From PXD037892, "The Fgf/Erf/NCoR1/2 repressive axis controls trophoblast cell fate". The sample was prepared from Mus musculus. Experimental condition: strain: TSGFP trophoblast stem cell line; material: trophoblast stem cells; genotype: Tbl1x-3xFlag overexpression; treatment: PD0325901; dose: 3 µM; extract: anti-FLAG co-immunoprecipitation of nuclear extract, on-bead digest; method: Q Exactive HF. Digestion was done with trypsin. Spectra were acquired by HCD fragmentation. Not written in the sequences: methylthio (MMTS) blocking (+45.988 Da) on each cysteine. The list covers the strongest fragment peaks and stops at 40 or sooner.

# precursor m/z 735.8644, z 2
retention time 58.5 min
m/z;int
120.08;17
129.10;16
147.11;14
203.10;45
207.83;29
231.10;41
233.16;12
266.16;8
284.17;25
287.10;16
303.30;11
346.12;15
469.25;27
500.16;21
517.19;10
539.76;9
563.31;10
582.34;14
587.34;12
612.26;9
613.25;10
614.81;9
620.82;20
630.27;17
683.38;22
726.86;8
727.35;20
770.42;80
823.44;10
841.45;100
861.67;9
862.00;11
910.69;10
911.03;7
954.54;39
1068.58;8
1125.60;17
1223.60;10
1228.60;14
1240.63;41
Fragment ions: {"147.11": "y1", "284.17": "y2", "469.25": "y4", "582.34": "y5", "683.38": "y6", "770.42": "y7", "841.45": "y8", "954.54": "y9", "1068.58": "y10", "1125.60": "y11", "563.31": "y11²⁺", "1240.63": "y12", "620.82": "y12²⁺", "231.10": "b2", "346.12": "b3", "517.19": "b5", "630.27": "b6", "129.10": "y1-H2O", "266.16": "y2-H2O", "823.44": "y8-H2O", "1223.60": "y12-NH3", "500.16": "b5-NH3", "612.26": "b6-H2O", "613.25": "b6-NH3", "203.10": "a2", "726.86": "precursor-H2O²⁺", "727.35": "precursor-NH3²⁺", "287.10": "int(DGN)"}
Peptide candidates:
1. TEDGNLASTLGQHK (very high)
PTMs: none | Elemental formula: C60H99N19O24 | Calculated mass: 1469.7110 Da | Precursor mass error: +2.2 ppm | Explained intensity: 82% | Backbone bonds with an ion: 11 of 13 | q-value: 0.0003 | Protein: F-box-like/WD repeat-containing protein TBL1X (Tbl1x, Q9QXE7) | Residues: 266-279 | Species: Mus musculus | Peptide ends: one end was not made by the enzyme | Stretches of unproven order: T1-E2, G11-Q12